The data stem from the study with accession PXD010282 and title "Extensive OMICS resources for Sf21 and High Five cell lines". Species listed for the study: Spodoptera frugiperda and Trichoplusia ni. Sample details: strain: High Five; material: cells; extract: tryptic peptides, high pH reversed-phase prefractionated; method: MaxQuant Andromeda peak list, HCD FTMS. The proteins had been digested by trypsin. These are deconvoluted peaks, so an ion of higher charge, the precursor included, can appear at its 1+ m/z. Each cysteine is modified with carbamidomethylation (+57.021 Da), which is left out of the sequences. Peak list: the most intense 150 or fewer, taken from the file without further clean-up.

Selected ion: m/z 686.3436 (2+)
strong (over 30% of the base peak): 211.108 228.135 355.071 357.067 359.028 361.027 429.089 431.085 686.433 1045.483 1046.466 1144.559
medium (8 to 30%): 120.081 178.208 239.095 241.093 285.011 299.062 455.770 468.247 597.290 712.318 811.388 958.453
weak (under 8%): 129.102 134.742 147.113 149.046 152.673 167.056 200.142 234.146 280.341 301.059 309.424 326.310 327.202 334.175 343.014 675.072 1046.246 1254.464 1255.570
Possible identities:
1. VQVSFVDESFSK (near certain)
Modified residues: none
Calculated monoisotopic mass: 1370.6718 Da
Explained intensity: 42%
Bonds covered: 9 of 11
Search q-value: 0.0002
Measured neutral mass: 1370.673 Da
Order taken from the database: V1-Q2, S9-F10
Assignments:
| m/z | ion |
|---|---|
| 120.081 | imm(F) |
| 129.102 | y(1)-H2O |
| 147.113 | y(1) |
| 200.142 | a(2) |
| 211.108 | b(2)-NH3 |
| 228.135 | b(2) |
| 234.146 | y(2) |
| 327.202 | b(3) |
| 334.175 | int. VSF |
| 468.247 | y(4) |
| 597.290 | y(5) |
| 712.318 | y(6) |
| 811.388 | y(7) |
| 958.453 | y(8) |
| 1045.483 | y(9) |
| 1144.559 | y(10) |
| 1255.570 | y(11)-NH3 |